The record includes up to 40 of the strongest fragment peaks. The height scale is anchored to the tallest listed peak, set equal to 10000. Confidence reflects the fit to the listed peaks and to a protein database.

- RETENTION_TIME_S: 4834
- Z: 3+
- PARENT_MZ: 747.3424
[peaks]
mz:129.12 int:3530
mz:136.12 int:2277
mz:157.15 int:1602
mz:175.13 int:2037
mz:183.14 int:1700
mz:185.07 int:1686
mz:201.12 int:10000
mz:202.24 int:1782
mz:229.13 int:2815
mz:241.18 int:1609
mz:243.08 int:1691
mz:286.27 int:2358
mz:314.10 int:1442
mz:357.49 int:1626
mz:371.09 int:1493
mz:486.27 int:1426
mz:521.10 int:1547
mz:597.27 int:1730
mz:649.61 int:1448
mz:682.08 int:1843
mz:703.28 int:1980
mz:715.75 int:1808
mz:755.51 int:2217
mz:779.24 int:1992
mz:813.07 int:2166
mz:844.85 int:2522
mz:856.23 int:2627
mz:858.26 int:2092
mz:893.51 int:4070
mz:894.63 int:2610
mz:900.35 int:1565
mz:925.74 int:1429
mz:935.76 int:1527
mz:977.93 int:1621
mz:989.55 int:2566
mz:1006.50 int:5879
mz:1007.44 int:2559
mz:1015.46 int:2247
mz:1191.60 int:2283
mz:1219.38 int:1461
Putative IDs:
#1 DLGDESNFGDALLDAGESMKR, probability 99%
Molecular formula: C92H146N26O37S; Theoretical neutral mass: 2239.0063 Da; Precursor error: -0.4 ppm; Bonds covered: 8 of 20; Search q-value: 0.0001; Order taken from the database: D1-L2, D4-E5, S6-N7, G9-L12, D14-K20
Peak annotations:
m/z 157.15: y1-H2O
m/z 175.13: y1
m/z 201.12: a2
m/z 229.13: b2
m/z 286.27: b3 or y2-NH3
m/z 682.08: y13^2
m/z 703.28: a7 or y20-H2O^3
m/z 755.51: y14^2
m/z 856.23: y16^2
m/z 893.51: y8
m/z 894.63: y8 M+1
m/z 977.93: y18^2
m/z 989.55: y9-NH3
m/z 1006.50: y9
m/z 1007.44: y9 M+1

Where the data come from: Material from Xenopus laevis was analysed. Proteins were cut into peptides with trypsin. The spectra come from Orbitrap Fusion, and fragmentation was by HCD. Fragment tolerance: 0.5 m/z.